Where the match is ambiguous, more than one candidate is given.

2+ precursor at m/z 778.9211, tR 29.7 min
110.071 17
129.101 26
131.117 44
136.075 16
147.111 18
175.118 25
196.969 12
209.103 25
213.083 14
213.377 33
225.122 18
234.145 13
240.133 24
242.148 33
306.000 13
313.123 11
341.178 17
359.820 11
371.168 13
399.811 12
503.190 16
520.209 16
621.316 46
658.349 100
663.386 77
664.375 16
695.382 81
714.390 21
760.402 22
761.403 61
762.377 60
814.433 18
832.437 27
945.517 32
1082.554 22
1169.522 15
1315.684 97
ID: LQPAAMLHPNIHSK
Match probability: 90%
Other possibilities: -
PTMs: none | Formula: C69H113N21O18S | Matched intensity: 49% | Cleavages seen: 6 of 13 | Precursor neutral mass: 1555.828 Da | Order not shown by the fragments: L1-Q2, P3-M6, P9-H12
Fragment assignments:
  658.35 y12²⁺
  1315.68 y12
  695.38 y6
  621.32 internal PAAMLH
  242.15 b2
  945.52 y8
  832.44 y7
  129.10 y1-H2O
  240.13 internal PAA
  225.12 b2-NH3
  147.11 y1
  814.43 y7-H2O
  110.07 immonium H
  234.15 y2

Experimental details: The specimen is from Maribacter sp. MAR_2009_72. Cells pelleted, bead-beating lysis, short SDS-PAGE run, in-gel trypsin digestion, C18 desalting; EASY-nLC 1200 with self-packed C18 column, 85 min gradient, Q Exactive HF data-dependent top 15 acquisition, label-free quantification. Sample details: strain: MAR_2009_72 (DSM 29384); material: cells; medium: HaHa_100V with 0.3 g/L casamino acids; treatment: galactose; dose: 2 g/L; time: harvest at OD600 0.25. Proteolysis: trypsin. Fragmentation by HCD; spectra measured on Q Exactive HF.